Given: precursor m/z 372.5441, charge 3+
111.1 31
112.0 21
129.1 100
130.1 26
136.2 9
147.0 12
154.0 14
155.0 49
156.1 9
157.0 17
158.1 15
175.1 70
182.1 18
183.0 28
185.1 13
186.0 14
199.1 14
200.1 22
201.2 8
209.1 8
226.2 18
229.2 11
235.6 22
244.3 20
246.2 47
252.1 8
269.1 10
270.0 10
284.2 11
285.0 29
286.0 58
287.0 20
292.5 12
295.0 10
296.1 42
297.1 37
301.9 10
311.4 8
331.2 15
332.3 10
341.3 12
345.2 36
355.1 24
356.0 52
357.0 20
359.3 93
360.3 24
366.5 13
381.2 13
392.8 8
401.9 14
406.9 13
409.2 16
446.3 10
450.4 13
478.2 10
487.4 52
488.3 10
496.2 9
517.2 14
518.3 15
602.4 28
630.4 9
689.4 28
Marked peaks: 175.1 is y1 | 246.2 is y2 | 359.3 is y3 | 487.4 is y4 | 602.4 is y5 | 301.9 is y5 2+ | 689.4 is y6 | 345.2 is y6 2+ | 401.9 is y7 2+ | 200.1 is b2 | 229.2 is y2-NH3 | 182.1 is b2-H2O | 183.0 is b2-NH3 | 296.1 is b3-H2O | 409.2 is b4-H2O | 286.0 is a3 | 360.3 is y3 iso1 | 488.3 is y4 iso1
Interpretation: QANLSDKLAR
ID confidence: 0.99
Could also be: none
Chemical formula: C46H82N16O16
Share of listed intensity explained: 42%
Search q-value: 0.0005
Observed mass: 1114.610 Da
Residues whose order the peaks leave open: Q1-A2

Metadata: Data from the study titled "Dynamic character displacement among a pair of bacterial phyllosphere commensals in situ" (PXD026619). Species listed for the study: Rhizobium sp. Leaf68 and Sphingomonas sp. Leaf257. Cell pellets lysed in urea with sonication, reduced, alkylated, trypsin digested, C18 desalted; analysed by nanoUPLC on Orbitrap Fusion Tribrid, 3% ACN/0.1% FA resolubilization. The protease here was trypsin. Spectra were recorded on Orbitrap Fusion using HCD fragmentation. Fragment m/z values are accurate only to about 0.5.